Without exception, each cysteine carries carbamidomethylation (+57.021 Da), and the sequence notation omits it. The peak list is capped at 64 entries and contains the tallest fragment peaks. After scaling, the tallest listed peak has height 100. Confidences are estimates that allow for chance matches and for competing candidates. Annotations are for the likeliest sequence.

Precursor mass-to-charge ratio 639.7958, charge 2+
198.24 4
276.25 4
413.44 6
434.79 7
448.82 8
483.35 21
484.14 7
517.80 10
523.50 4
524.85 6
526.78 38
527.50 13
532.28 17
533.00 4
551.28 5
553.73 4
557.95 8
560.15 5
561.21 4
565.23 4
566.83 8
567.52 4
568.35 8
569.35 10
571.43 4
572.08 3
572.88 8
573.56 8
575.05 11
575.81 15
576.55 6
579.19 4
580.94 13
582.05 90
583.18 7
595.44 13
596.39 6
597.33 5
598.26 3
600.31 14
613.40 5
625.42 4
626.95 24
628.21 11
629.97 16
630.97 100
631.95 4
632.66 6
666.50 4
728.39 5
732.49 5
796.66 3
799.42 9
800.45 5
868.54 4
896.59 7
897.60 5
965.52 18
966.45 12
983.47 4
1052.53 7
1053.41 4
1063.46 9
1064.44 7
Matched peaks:
  198.24 b2-18
  276.25 y2
  413.44 y3
  483.35 y9-98(2+)
  526.78 y10-98(2+)
  532.28 y9(2+)
  551.28 b5
  566.83 y10-18(2+)
  568.35 b6-98
  575.81 y10(2+)
  595.44 y5-18
  613.40 y5
  630.97 precursor-18(2+)
  728.39 y6
  799.42 y7
  800.45 y7 iso1
  868.54 y8-98
  965.52 y9-98
  1052.53 y10-98
  1053.41 y10-98 iso1
  1063.46 y9
  1064.44 y9 iso1
Best match: KSPS[Phospho]ADSIHTR, 0.98
PTMs: phosphorylation on S4
Formula: C49H84N17O21P
Monoisotopic mass: 1277.5765 Da
Precursor error: +0.4 ppm
Bonds covered: 7 of 10
Protein match: Phosphatidylinositide phosphatase SAC2 (Inpp5f, Q8CDA1)
Organism: Mus musculus
Order not fixed by the main ion series: P3-S4, S7-I8, T10-R11

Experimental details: In terms of species, the sample is from Mus musculus. Experimental condition: strain: JAWS II; extract: TiO2 phosphopeptide enrichment. Spectra from LTQ Orbitrap Elite. Low-resolution MS/MS; allow 0.5 m/z on fragment masses.